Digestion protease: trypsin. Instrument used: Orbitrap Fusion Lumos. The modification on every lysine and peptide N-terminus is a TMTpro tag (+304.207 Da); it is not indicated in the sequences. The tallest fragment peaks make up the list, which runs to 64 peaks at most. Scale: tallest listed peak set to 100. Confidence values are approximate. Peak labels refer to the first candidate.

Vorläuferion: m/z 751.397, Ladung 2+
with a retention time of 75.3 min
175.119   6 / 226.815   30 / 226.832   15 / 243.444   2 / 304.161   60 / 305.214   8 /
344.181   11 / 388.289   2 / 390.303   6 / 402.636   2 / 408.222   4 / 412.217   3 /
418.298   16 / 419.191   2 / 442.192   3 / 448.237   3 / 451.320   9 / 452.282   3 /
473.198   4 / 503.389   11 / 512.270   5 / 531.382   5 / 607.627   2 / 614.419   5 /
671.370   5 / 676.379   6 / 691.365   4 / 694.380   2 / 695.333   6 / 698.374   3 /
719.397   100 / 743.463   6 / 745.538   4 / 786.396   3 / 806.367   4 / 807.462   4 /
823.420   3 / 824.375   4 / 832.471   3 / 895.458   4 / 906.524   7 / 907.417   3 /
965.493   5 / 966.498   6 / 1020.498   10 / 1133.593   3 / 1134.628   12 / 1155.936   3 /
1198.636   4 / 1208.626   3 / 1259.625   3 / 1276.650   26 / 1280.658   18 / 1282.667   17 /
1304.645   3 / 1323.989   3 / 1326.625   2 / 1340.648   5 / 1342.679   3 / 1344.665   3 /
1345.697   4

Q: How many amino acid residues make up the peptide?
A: Residues: 9.

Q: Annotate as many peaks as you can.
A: 175.12 y1 | 304.16 y2 | 305.21 intact tag | 390.30 a1 | 418.30 b1 | 419.19 y3 | 503.39 a2 | 531.38 b2 | 614.42 b3-64 | 695.33 y5 | 719.40 parent-64^2 | 743.46 b4-64 | 806.37 y6-18 | 807.46 b4 | 824.38 y6 | 906.52 b5-64 | 907.42 y7-64 | 1020.50 y8-64 | 1134.63 b7-64 | 1198.64 b7

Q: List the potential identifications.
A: {"IIM[Oxidation]EYLDER": 0.99}

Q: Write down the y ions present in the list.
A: y1, y2, y3, y5 and y6.

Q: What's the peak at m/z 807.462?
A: The peak at m/z 807.462 is assigned to b4, which represents the first 4 residues (IIME), charge 1+.

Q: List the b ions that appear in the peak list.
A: b1, b2, b4 and b7.